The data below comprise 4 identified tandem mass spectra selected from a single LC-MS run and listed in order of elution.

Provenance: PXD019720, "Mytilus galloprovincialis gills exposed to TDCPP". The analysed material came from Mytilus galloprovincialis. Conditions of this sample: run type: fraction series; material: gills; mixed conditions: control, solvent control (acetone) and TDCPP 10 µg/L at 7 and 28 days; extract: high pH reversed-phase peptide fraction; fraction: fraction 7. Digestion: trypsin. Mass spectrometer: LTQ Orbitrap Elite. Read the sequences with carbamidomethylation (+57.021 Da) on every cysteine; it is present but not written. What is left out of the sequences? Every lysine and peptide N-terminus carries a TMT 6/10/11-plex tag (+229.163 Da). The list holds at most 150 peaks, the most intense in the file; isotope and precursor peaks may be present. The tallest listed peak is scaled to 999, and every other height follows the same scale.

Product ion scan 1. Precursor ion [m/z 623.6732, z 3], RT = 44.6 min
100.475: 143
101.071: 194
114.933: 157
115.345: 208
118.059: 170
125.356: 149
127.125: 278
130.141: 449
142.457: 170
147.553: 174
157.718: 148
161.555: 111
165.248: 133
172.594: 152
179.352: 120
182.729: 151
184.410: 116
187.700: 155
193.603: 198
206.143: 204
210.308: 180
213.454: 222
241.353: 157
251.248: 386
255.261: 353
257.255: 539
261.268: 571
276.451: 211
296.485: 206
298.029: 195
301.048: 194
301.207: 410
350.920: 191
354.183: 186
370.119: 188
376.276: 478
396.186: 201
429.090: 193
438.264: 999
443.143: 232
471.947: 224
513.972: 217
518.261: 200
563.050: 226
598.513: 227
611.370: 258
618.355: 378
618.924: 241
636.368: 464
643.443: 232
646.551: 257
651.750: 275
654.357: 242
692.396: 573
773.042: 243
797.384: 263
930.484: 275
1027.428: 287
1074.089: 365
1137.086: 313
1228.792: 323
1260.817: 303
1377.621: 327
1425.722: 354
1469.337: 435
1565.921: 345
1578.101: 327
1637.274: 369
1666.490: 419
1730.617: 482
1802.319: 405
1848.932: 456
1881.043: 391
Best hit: AHPTPSQTQANMK
ID confidence: fairly confident, 90%
Not ruled out: -
Monoisotopic mass: 1867.9980 Da
Fragment annotation: 101.071 Imm-Q | 127.125 reporter | 130.141 reporter | 301.207 b1 | 376.276 y1 | 438.264 b2 | 618.355 b4-H2O | 636.368 b4 | 692.396 y4

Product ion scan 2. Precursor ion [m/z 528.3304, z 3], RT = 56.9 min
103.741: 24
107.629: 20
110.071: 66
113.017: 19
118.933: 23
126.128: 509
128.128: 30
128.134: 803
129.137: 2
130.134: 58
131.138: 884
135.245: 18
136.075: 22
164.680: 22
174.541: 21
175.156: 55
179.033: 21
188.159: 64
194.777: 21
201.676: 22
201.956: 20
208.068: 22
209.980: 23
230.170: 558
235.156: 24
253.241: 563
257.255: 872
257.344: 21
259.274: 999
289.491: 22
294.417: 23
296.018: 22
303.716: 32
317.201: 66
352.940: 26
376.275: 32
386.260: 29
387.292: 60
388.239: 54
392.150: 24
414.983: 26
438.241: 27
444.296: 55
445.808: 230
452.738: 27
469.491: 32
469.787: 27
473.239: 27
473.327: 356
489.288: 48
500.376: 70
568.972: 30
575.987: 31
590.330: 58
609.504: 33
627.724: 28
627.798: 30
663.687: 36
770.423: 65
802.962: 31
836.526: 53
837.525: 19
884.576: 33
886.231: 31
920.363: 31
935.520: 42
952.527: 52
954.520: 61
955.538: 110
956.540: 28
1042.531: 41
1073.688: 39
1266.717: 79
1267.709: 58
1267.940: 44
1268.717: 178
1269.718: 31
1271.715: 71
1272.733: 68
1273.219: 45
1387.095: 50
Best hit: SATTYKPK
ID confidence: fairly confident, 90%
Not ruled out: -
Monoisotopic mass: 1581.9699 Da
Fragment annotation: 126.128 reporter | 128.128 reporter | 128.134 reporter | 129.137 reporter | 130.134 reporter | 131.138 reporter | 136.075 Imm-Y | 230.170 tag ion | 317.201 b1 | 376.275 y1 | 388.239 b2 | 473.327 y2 | 489.288 b3 | 590.330 b4

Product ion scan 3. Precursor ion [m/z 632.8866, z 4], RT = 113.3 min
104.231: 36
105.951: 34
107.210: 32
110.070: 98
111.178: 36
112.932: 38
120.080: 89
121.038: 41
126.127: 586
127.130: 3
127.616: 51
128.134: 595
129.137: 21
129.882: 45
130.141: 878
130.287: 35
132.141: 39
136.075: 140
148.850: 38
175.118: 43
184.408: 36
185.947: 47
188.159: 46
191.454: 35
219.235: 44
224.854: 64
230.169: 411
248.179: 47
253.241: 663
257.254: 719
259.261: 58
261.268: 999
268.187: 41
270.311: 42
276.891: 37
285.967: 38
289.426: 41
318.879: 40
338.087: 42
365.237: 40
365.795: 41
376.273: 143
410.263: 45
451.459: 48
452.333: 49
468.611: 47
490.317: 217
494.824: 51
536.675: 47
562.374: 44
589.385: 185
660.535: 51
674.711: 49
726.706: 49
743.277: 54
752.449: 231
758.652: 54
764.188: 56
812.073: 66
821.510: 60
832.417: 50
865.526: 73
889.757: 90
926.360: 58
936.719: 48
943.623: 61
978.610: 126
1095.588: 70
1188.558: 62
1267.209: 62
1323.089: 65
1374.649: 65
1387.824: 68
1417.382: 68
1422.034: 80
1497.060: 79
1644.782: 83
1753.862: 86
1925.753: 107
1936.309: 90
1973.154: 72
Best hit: YKDNDKVILYVNK
ID confidence: confident, 99%
Not ruled out: -
Monoisotopic mass: 2527.5185 Da
Fragment annotation: 126.127 reporter | 127.130 reporter | 128.134 reporter | 129.137 reporter | 130.141 reporter | 136.075 Imm-Y | 230.169 tag ion | 365.237 a1 | 376.273 y1 | 490.317 y2 | 589.385 y3 | 752.449 y4 | 865.526 b3 | 978.610 y6

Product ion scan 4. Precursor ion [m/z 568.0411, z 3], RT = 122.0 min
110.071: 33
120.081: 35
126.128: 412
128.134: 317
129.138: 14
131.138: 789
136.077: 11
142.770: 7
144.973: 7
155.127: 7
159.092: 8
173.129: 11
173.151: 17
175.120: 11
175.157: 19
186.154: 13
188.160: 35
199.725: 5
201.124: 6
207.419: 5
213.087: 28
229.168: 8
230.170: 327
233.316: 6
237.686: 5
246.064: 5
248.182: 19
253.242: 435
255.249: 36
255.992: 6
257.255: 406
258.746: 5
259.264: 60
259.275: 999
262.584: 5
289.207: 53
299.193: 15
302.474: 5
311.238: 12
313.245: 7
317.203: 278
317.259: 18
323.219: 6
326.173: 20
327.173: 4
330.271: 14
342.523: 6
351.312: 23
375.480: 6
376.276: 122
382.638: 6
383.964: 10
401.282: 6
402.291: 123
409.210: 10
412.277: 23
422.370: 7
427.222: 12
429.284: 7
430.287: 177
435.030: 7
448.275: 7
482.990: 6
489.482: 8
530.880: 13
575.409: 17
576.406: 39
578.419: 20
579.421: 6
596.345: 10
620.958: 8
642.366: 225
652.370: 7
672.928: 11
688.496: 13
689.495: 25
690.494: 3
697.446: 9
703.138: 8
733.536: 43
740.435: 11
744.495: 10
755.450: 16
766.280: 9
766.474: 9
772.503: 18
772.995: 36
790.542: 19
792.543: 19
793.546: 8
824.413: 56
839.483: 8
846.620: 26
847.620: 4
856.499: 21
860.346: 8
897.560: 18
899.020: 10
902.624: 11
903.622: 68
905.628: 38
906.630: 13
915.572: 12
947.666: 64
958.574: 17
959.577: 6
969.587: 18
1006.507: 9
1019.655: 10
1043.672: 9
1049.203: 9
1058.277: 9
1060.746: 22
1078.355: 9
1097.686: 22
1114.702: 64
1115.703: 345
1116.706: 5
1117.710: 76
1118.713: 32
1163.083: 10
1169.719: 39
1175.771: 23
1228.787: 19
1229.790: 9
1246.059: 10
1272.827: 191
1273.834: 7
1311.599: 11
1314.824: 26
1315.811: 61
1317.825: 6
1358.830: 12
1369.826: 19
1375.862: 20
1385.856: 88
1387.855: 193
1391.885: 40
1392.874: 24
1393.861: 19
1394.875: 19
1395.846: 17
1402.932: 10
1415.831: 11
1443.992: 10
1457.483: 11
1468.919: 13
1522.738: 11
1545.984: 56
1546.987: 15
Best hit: SIPDLTLKK
ID confidence: confident, 99%
Not ruled out: -
Monoisotopic mass: 1701.1009 Da
Fragment annotation: 126.128 reporter | 128.134 reporter | 129.138 reporter | 131.138 reporter | 230.170 tag ion | 289.207 a1 | 317.203 b1 | 326.173 internal IPD | 327.173 internal IPD iso1 | 376.276 y1 | 402.291 a2 | 412.277 b2-H2O | 427.222 internal PDLT | 430.287 b2 | 530.880 y5 2+ | 642.366 b4 | 733.536 y2 | 755.450 b5 | 846.620 y3 | 847.620 y3 iso1 | 856.499 b6 | 897.560 internal PDLTLK | 947.666 y4 | 969.587 b7 | 1060.746 y5 | 1175.771 y6 | 1272.827 y7 | 1273.834 y7 iso1